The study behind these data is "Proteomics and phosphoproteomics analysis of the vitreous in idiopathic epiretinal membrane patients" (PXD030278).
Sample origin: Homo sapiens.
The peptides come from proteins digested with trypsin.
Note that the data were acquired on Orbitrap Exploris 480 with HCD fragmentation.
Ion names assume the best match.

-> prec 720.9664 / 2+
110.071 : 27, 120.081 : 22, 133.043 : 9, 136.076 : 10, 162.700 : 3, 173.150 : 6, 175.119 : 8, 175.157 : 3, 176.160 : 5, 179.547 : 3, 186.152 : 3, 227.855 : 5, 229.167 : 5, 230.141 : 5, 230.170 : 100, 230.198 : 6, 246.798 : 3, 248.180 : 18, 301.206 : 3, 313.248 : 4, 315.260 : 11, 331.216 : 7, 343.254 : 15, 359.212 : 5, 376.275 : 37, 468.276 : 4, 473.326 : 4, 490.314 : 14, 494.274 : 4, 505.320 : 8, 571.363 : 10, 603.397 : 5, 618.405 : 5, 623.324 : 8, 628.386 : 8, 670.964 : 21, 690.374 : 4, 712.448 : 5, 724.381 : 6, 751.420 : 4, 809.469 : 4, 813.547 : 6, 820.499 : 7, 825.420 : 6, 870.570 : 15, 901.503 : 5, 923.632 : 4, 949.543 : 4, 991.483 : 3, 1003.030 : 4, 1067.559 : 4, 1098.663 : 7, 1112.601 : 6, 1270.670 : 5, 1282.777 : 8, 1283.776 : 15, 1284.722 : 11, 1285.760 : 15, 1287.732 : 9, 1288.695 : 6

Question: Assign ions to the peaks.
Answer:
mz,ion
230.170,intact tag
315.260,a1
343.254,b1
376.275,y1
490.314,y2
571.363,b2
603.397,y3
628.386,b3
712.448,precursor-NH3++
813.547,y5
820.499,b5-H2O
870.570,y6
1098.663,y7

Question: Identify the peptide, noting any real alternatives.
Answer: [TMT6plex]-LK[Succinyl]GPLLNK[TMT6plex]
ID confidence: probable

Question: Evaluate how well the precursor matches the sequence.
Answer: The calculated m/z equals 720.9631; accordingly, the error equals +4.5 ppm.

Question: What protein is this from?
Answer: Complement C3 (C3, P01024), residues 1202 to 1209.

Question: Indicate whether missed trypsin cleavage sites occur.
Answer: No site was missed.